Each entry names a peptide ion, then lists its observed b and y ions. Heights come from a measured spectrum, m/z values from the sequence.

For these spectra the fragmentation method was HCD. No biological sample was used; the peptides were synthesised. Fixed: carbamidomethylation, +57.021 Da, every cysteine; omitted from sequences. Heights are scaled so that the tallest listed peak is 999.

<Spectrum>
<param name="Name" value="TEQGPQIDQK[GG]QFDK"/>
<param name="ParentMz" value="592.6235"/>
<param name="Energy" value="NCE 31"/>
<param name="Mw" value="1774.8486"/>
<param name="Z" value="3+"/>
<moz>231.098 1022.490 680.846 709.357 147.113 409.208 1135.574 773.386 779.405 262.140 907.463 537.267 416.178 641.289 359.156 454.235 568.291 511.749 1263.633 513.230 390.206 632.320</moz>
<RelativeIntensity>999 949 939 889 450 440 430 420 420 390 370 350 120 120 110 110 110 100 70 60 50 50</RelativeIntensity>
<assignment>"b2+" "y7+" "y10++" "y11++" "y1+" "y3+" "y8+" "y12++" "y5+" "y2+" "y6+" "y4+" "b4+" "b6+" "b3+" "y6++" "y8++" "y7++" "y9+" "b5+" "y5++" "y9++"</assignment>
</Spectrum>

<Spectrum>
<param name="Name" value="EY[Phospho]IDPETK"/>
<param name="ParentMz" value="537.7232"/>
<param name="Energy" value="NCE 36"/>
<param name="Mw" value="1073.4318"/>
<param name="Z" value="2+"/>
<moz>474.256 248.160 147.113 589.283 373.080 702.367 377.203 601.191 486.164 945.396</moz>
<RelativeIntensity>999 639 160 150 110 80 70 20 10 10</RelativeIntensity>
<assignment>"y4+" "y2+" "y1+" "y5+" "b2+" "y6+" "y3+" "b4+" "b3+" "y7+"</assignment>
</Spectrum>

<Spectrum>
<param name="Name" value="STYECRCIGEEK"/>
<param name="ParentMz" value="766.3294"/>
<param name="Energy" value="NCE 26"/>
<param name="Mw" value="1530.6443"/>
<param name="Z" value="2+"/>
<moz>1256.503 276.155 672.290 462.219 1070.439 1385.546 147.113 526.237 590.758 1051.466 722.813 957.355 735.334 1127.461 628.755 1180.509 189.087 481.193 797.325</moz>
<RelativeIntensity>999 839 619 509 490 480 460 320 210 210 150 110 100 100 70 70 60 60 60</RelativeIntensity>
<assignment>"b10+" "y2+" "y10++" "y4+" "b8+" "b11+" "y1+" "y8++" "y9++" "y8+" "y11++" "b7+" "y6+" "b9+" "b10++" "y9+" "b2+" "b4+" "b6+"</assignment>
</Spectrum>

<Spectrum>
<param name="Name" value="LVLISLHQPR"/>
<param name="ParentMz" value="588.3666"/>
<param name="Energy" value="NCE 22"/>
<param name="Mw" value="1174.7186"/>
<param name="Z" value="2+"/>
<moz>482.290 737.405 537.289 326.244 963.573 213.160 850.489 272.172 425.748 531.825 400.230 904.561 650.373 439.328 776.503</moz>
<RelativeIntensity>999 619 460 430 330 320 280 240 220 190 180 160 100 80 80</RelativeIntensity>
<assignment>"y8++" "y6+" "y4+" "b3+" "y8+" "b2+" "y7+" "y2+" "y7++" "y9++" "y3+" "b8+" "y5+" "b4+" "b7+"</assignment>
</Spectrum>

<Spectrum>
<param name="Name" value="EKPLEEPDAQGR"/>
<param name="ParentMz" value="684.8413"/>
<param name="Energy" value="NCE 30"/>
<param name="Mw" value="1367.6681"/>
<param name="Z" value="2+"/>
<moz>556.273 1111.538 643.316 901.401 772.358 1014.485 431.236 620.320 258.145 468.282 597.324 726.367 232.140 355.198 546.263 938.447</moz>
<RelativeIntensity>999 779 430 330 210 130 120 80 30 30 30 30 20 10 10 10</RelativeIntensity>
<assignment>"y10++" "y10+" "y6+" "y8+" "y7+" "y9+" "y4+" "y11++" "b2+" "b4+" "b5+" "b6+" "y2+" "b3+" "y5+" "b8+"</assignment>
</Spectrum>

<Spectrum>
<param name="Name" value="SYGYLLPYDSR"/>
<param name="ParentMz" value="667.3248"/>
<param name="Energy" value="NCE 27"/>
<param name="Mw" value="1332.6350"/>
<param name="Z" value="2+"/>
<moz>637.294 750.378 863.462 1083.547 308.124 251.103 262.151 584.271 471.187 1026.526 697.356 175.119 540.241 377.178</moz>
<RelativeIntensity>999 480 390 360 210 140 110 100 80 70 40 20 20 10</RelativeIntensity>
<assignment>"y5+" "y6+" "y7+" "y9+" "b3+" "b2+" "y2+" "b5+" "b4+" "y8+" "b6+" "y1+" "y4+" "y3+"</assignment>
</Spectrum>

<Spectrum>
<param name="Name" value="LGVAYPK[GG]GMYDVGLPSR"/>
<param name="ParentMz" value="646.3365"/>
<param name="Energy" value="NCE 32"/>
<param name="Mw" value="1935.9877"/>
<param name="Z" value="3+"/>
<moz>717.364 529.309 359.204 628.378 1094.530 743.405 906.468 270.181 798.896 171.113 175.119 341.218 504.282 472.288 1433.721 668.838 1037.508 180.106 838.429 843.472 900.494 1336.668</moz>
<RelativeIntensity>999 500 280 270 250 240 160 130 120 110 100 80 80 70 70 60 40 20 20 20 20 20</RelativeIntensity>
<assignment>"y12++" "y5+" "y3+" "y6+" "y10+" "y7+" "y8+" "b3+" "y13++" "b2+" "y1+" "b4+" "b5+" "y4+" "y12+" "y11++" "y9+" "y3++" "b15++" "b7+" "b8+" "y11+"</assignment>
</Spectrum>

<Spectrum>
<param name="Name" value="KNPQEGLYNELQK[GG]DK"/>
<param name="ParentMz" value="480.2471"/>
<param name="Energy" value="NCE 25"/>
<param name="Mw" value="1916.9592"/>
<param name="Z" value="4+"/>
<moz>576.288 632.336 654.321 468.257 504.278 745.420 661.341 147.113 494.757 874.463 988.506 767.405 262.140 632.830 299.153 597.299 243.145 725.862 587.280 327.664 384.528 234.632 1151.569 340.198 373.214 522.759 559.281 422.223 437.735 930.468 316.672 1044.511 1173.553</moz>
<RelativeIntensity>999 769 599 589 500 360 350 290 290 240 230 220 210 200 170 170 140 120 110 100 90 80 80 60 50 50 50 40 40 40 30 30 20</RelativeIntensity>
<assignment>"y8++" "y4+" "b6+" "b4+" "y3+" "y5+" "y10++" "y1+" "y7++" "y6+" "y7+" "b7+" "y2+" "y9++" "b5++" "b5+" "b2+" "y11++" "b10++" "b6++" "y8+++" "b4++" "y8+" "b3+" "y5++" "b9++" "y13+++" "y9+++" "y6++" "b8+" "y4++" "b9+" "b10+"</assignment>
</Spectrum>